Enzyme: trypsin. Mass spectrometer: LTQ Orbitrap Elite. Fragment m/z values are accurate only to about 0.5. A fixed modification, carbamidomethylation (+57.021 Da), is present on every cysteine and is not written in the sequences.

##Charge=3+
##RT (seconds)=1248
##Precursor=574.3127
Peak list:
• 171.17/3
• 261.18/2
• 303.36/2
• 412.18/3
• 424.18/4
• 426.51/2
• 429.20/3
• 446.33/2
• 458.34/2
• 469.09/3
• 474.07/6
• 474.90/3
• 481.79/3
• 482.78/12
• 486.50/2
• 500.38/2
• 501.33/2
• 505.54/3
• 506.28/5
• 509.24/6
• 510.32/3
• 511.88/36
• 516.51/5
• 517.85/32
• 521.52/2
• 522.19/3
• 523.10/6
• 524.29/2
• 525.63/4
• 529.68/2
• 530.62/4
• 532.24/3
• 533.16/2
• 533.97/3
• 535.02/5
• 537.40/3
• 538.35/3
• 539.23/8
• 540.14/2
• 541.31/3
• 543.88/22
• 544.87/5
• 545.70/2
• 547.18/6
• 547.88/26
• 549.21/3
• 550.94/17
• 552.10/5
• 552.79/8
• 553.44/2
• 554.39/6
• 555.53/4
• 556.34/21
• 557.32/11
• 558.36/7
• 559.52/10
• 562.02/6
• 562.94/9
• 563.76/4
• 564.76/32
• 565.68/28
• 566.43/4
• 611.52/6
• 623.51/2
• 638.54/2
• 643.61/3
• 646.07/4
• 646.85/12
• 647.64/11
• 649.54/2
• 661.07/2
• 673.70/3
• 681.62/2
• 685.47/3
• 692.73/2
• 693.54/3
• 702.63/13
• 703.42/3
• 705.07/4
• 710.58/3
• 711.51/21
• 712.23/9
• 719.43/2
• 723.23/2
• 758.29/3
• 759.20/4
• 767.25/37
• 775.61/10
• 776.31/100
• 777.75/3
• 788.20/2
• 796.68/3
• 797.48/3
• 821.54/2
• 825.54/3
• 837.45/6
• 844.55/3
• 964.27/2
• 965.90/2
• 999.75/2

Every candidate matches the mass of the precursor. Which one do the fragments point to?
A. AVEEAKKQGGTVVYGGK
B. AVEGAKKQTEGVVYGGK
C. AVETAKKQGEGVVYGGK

Final answer: A, AVEEAKKQGGTVVYGGK.

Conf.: 99%
Labelled peaks:
776.31 → y(15)^2
511.88 → y(15)-H2O^3
517.85 → y(15)^3
711.51 → y(14)^2
702.63 → y(14)-H2O^2
646.85 → y(13)^2
837.45 → y(9)
424.18 → y(4)
429.20 → b(4)
171.17 → b(2)
261.18 → y(3)